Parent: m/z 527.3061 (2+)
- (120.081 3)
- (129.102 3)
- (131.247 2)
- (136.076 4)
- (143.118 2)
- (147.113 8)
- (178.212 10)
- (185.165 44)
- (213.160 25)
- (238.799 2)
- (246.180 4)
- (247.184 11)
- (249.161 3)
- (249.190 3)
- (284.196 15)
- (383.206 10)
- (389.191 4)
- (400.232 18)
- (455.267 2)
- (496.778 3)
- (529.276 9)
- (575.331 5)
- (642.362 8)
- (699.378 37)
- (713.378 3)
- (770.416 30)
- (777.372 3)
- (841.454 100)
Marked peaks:
841.45 → y(8)
185.17 → a(2)
699.38 → y(6)
770.42 → y(7)
213.16 → b(2)
400.23 → y(3)
284.20 → b(3)
383.21 → y(3)-NH3
529.28 → y(4)
642.36 → y(5)
Best hit: LVAAGLEPQR (very high, 99%)
Mods: none
Calculated mass: 1052.5978 Da
Error: -0.2 ppm
Intensity explained: 80%
Organism: Trichoplusia ni
Observed mass: 1052.598 Da
Residues the ladder does not order: L1-V2, P8-R10

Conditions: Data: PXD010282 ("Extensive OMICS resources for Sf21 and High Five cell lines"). Species in the dataset: Spodoptera frugiperda and Trichoplusia ni. Sample conditions: strain: High Five; material: cells; extract: tryptic peptides, high pH reversed-phase prefractionated; method: MaxQuant Andromeda peak list, HCD FTMS. Digestion: trypsin. Where isotope peaks gave a fragment's charge, it was converted to its singly charged m/z.